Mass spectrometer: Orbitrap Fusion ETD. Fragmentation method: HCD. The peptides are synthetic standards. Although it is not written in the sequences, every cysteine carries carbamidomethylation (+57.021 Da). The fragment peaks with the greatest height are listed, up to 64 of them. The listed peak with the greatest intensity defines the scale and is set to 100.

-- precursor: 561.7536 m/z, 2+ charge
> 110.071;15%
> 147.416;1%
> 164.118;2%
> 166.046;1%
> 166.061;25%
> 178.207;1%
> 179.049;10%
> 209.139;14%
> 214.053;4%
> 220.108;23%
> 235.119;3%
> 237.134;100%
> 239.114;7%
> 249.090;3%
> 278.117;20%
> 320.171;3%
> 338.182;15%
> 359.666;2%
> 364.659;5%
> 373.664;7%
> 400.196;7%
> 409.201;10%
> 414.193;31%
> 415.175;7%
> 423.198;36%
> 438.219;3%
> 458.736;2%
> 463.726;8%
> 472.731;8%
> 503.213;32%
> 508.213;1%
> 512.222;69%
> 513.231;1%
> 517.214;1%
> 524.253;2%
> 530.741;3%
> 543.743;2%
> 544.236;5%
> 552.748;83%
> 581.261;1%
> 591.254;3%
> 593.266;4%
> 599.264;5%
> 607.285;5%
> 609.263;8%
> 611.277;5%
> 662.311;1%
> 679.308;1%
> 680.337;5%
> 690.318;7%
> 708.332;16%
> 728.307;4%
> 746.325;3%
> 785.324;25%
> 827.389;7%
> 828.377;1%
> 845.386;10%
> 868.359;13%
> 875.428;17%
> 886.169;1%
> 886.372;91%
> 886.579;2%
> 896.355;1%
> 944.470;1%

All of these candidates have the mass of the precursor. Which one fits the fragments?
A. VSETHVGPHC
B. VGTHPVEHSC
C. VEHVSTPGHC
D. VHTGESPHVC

D fits best. b and y ion matches: 4 for A, 6 for B, 4 for C and 17 for D.

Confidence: very strong, 99%
Fragment annotation:
b2	237.134
y8	886.372
prec-H2O++	552.748
y4	512.222
b8++	423.198
y9-H2O++	503.213
b8-H2O++	414.193
y7	785.324
y2	278.117
b7	708.332
b3	338.182
imm. H	110.071
a2	209.139
y8-H2O	868.359
y1	179.049
b8	845.386
b9++	472.731
b9-H2O++	463.726
y3	415.175
b7-H2O	690.318
HT internal	239.114
a7	680.337
y5	599.264
y6++	364.659
b6	611.277
y6	728.307
b6-H2O	593.266
b3-H2O	320.171
PH internal	235.119
b5	524.253
y4 M+1	513.231